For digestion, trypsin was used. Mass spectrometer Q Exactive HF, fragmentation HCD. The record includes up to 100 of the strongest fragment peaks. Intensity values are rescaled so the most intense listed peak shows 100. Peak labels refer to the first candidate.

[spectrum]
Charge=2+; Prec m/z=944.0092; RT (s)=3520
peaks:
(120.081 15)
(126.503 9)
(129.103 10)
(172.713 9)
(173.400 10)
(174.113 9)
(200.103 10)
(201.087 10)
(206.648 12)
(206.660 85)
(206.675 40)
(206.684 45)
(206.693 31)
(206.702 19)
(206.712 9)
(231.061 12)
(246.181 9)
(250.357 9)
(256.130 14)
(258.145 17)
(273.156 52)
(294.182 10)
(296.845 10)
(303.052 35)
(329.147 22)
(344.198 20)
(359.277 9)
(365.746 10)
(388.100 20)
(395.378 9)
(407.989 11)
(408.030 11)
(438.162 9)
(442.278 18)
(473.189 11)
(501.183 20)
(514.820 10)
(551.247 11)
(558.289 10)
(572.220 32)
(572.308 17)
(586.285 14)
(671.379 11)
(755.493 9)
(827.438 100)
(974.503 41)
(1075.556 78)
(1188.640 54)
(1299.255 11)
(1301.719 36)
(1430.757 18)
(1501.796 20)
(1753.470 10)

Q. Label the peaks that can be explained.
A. y8 = 827.438, y10 = 1075.556, y11 = 1188.640, y9 = 974.503, y12 = 1301.719, internal QAE = 329.147, y14 = 1501.796, y4 = 442.278, y13 = 1430.757, b3 = 258.145, Imm-F = 120.081, b6 = 586.285, a6 = 558.289

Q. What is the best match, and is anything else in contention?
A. SGIQAELLTFPNSSPGLR, 99%

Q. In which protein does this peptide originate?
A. Cadherin-1 (CDH1, P12830), residues 133 to 150.

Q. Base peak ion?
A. The peak at m/z 827.438 is assigned to y8, which represents the last 8 residues (PNSSPGLR), charge 1+.